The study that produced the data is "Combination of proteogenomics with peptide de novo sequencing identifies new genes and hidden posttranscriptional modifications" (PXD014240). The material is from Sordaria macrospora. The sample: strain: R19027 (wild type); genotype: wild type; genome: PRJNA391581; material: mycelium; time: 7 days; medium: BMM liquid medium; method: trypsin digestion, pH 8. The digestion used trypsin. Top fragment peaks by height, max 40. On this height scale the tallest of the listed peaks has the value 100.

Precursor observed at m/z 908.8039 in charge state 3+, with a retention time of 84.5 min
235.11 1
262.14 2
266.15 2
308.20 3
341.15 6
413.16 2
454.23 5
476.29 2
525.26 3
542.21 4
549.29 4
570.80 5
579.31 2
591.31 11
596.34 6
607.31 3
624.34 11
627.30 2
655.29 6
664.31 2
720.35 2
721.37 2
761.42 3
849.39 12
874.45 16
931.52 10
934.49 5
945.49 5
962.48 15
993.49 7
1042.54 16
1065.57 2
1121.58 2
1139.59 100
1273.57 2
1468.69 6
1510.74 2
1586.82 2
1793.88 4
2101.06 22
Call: VAPDQLPPLPAN[+0.9840]EELPPAPIDSSIDK (confidence 85%)
PTMs: deamidation on N12
Formula: C122H194N28O42
Mass error: -0.2 ppm
Protein's organism: Sordaria macrospora
Order not shown by the fragments: V1-L6, P7-L9, P10-L15, P19-I20, S22-I24, D25-K26
Annotated peaks: [(1139.59, "y11"), (2101.06, "y20"), (1042.54, "y10"), (874.45, "y8"), (591.31, "internal PPLPAN[+0.9840]"), (624.34, "b6"), (931.52, "b9"), (596.34, "a6"), (655.29, "internal PAN[+0.9840]EEL"), (341.15, "internal PDQ"), (454.23, "internal PDQL"), (945.49, "y9"), (1793.88, "y17"), (542.21, "internal PAN[+0.9840]EE"), (549.29, "y5"), (607.31, "b6-17"), (308.20, "internal LPP"), (413.16, "internal PAN[+0.9840]E"), (1121.58, "y11-18"), (476.29, "internal PPLPA"), (262.14, "y2"), (266.15, "internal PPA"), (664.31, "y6")]